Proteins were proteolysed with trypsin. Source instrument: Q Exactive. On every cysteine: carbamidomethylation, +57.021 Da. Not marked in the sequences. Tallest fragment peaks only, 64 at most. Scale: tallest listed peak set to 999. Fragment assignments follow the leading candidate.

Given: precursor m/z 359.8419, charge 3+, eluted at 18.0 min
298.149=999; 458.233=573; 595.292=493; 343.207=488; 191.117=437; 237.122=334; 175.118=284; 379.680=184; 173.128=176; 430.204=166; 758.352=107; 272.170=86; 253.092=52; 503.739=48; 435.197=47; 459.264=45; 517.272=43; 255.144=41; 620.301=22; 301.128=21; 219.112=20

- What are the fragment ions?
  175.118 y_1 +R, 272.170 y_2 +P, 343.207 y_3 +A, 458.233 y_4 +D, 595.292 y_5 +H, 298.149 y_5^2, 758.352 y_6 +Y, 379.680 y_6^2, 430.204 y_7^2 +T, 503.739 y_8^2 +F, 219.112 b_2 +AF, 255.144 y_2-17, 191.117 a_2, 253.092 internal HD, 301.128 internal YH

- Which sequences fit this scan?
  AFTYHDAPR
Estimated confidence: 99%
Not ruled out: none